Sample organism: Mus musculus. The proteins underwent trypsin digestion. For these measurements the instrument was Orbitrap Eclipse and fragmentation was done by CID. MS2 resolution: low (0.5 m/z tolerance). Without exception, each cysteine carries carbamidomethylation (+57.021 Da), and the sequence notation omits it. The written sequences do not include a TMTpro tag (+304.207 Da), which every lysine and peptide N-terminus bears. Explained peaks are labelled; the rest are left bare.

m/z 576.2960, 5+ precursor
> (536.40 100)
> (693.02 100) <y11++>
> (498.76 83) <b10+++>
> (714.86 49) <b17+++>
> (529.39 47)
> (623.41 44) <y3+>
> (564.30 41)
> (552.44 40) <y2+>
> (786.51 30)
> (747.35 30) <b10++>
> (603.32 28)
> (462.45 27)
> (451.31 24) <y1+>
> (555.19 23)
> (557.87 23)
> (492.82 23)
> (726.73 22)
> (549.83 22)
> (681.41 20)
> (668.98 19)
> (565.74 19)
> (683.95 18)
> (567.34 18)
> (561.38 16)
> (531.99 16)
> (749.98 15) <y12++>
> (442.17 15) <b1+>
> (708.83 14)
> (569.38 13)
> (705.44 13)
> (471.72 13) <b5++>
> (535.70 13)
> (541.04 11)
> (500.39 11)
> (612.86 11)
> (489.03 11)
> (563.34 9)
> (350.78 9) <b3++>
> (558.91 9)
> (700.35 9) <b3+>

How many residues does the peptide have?
The peptide has 21 residues.

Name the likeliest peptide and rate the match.
HEENQQATHNPEGNGGHLATK (almost certain, 99%)

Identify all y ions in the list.
y1, y2, y3, y11 and y12.

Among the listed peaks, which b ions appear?
b1, b3, b5, b10 and b17.

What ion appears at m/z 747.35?
m/z 747.35 is identified as b10++, representing the first 10 residues (HEENQQATHN), charge 2+.

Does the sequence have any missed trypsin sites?
Missed sites: 0.